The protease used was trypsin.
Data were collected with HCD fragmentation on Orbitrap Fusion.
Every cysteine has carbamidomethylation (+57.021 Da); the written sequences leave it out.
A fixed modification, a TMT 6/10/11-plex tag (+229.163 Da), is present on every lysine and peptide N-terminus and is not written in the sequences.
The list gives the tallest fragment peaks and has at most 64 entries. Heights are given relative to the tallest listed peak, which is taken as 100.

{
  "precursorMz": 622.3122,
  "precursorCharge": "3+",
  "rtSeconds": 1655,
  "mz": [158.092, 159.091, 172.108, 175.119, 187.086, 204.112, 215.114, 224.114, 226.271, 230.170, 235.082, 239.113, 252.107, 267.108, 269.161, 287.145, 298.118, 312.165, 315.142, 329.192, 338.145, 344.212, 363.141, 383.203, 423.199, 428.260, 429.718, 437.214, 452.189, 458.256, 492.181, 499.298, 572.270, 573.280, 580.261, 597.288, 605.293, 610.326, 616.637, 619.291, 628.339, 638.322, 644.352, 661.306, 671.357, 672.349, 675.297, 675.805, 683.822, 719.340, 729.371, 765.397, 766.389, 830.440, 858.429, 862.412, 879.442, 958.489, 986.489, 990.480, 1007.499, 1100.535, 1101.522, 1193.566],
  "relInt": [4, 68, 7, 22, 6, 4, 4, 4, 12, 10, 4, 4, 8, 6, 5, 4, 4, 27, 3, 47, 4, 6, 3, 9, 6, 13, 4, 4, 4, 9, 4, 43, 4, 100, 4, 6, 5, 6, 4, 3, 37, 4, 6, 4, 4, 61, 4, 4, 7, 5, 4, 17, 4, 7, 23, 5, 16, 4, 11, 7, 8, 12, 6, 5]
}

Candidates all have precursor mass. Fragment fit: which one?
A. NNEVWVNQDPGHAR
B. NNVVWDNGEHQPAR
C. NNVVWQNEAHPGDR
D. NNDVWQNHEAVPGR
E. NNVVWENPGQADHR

Choice D (NNDVWQNHEAVPGR). Number of matched b and y ions: 3 for A, 4 for B, 3 for C, 21 for D and 3 for E.

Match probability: 0.99
Peaks accounted for: 175.119: y1 | 329.192: y3 | 428.260: y4 | 499.298: y5 | 628.339: y6 | 765.397: y7 | 383.203: y7^2 | 879.442: y8 | 1007.499: y9 | 1193.566: y10 | 597.288: y10^2 | 344.212: b1 | 458.256: b2 | 573.280: b3 | 672.349: b4 | 858.429: b5 | 986.489: b6 | 1100.535: b7 | 619.291: b8^2 | 683.822: b9^2 | 719.340: b10^2 | 158.092: y1-17 | 215.114: y2-17 | 312.165: y3-17 | 610.326: y6-18 | 862.412: y8-17 | 990.480: y9-17 | 675.297: b9-17^2 | 644.352: a4 | 958.489: a6 | 616.637: prec-17^3 | 224.114: NH-28 internal | 239.113: HE-28 internal | 252.107: NH internal | 267.108: HE internal | 315.142: WQ internal | 338.145: HEA internal | 437.214: HEAV internal | 452.189: NHEA internal | 159.091: immonium W | 230.170: whole tag | 675.805: b9-17^2+i